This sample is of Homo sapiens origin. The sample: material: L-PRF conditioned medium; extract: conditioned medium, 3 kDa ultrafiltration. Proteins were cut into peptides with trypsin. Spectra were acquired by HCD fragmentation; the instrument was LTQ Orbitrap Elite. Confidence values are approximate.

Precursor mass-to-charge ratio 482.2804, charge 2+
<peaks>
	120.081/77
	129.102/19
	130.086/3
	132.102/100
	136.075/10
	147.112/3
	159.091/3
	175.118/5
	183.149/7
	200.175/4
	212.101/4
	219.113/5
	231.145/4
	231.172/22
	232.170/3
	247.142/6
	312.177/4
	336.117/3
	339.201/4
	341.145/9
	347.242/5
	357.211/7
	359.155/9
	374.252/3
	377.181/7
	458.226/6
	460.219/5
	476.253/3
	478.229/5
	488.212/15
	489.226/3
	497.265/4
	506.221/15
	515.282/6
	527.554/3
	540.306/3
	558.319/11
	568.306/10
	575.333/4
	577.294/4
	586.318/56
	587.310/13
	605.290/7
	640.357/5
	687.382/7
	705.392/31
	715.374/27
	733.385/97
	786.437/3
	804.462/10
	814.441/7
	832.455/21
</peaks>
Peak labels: 132.102 y1 +I, 231.172 y2 +V, 357.211 b3 +KVE, 515.282 b5 +GT, 586.318 b6 +A, 733.385 b7 +F, 832.455 b8 +V, 339.201 b3-H2O, 568.306 b6-H2O, 715.374 b7-H2O, 814.441 b8-H2O, 200.175 a2, 558.319 a6, 705.392 a7, 804.462 a8, 219.113 internal AF, 247.142 internal FV, 359.155 internal EGTA, 377.181 internal GTAF, 120.081 imm(F)
Top candidate: KVEGTAFVI
Posterior probability: 0.99
Alternative assignments: none found
Calculated monoisotopic mass: 962.5437 Da
Mass error: +2.7 ppm
Taxon: Homo sapiens